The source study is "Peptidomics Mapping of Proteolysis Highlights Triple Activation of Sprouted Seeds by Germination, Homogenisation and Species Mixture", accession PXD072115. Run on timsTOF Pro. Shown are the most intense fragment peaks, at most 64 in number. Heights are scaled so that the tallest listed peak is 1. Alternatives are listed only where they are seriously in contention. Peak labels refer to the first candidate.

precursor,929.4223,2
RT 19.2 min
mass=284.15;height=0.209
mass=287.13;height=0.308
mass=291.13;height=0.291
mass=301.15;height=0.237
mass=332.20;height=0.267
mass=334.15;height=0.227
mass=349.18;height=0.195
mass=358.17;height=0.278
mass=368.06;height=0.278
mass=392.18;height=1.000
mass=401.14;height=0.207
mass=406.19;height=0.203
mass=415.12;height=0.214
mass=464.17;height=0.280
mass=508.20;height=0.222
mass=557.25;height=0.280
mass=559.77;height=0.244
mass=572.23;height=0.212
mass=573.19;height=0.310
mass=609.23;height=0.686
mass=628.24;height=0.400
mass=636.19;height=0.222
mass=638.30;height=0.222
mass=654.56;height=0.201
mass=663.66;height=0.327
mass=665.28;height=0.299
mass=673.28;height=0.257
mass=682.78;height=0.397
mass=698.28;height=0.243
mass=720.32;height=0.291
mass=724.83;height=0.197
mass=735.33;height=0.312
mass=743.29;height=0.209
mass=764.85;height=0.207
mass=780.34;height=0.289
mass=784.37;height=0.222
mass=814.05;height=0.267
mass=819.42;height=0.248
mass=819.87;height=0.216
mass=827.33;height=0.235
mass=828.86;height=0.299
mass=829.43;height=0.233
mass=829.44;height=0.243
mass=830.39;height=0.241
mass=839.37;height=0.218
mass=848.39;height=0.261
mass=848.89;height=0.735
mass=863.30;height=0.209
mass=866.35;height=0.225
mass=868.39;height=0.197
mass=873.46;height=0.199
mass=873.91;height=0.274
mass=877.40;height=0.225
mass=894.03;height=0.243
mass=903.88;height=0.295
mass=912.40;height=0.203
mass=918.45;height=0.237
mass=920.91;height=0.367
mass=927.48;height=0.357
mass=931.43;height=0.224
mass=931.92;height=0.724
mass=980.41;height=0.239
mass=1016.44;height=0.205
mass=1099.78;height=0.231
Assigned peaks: none
Rank 1: unknown